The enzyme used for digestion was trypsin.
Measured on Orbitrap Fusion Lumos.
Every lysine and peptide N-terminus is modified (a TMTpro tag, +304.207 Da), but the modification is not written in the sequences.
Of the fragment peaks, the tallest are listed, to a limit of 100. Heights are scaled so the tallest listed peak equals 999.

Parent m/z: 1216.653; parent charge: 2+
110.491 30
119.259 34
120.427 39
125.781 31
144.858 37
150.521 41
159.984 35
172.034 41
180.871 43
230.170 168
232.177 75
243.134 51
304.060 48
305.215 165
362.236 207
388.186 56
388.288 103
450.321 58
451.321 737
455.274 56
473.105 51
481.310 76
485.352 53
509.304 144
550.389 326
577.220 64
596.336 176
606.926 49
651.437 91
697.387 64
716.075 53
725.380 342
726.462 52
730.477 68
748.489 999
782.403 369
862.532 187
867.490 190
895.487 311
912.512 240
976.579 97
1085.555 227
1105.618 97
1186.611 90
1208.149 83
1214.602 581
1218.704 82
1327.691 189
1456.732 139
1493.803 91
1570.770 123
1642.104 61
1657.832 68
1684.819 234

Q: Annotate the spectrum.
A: 451.321 [y_1 +K], 550.389 [y_2 +V], 651.437 [y_3 +T], 748.489 [y_4 +P], 862.532 [y_5 +N], 976.579 [y_6 +N], 1105.618 [y_7 +E], 1218.704 [y_8 +I], 362.236 [b_1 +G], 509.304 [b_2 +F], 596.336 [b_3 +S], 725.380 [b_4 +E], 782.403 [b_5 +G], 895.487 [b_6 +L], 1085.555 [b_7 +W[Trp->Kynurenin]], 1214.602 [b_8 +E], 1327.691 [b_9 +I], 1456.732 [b_10 +E], 1570.770 [b_11 +N], 1684.819 [b_12 +N], 730.477 [y_4-H2O], 481.310 [a_2], 697.387 [a_4], 867.490 [a_6], 1186.611 [a_8], 1208.149 [p-NH3^2+], 243.134 [int(EI)], 305.215 [tag ion]

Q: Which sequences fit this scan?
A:
* GFSEGLW[Trp->Kynurenin]EIENNPTVK	probable, 90%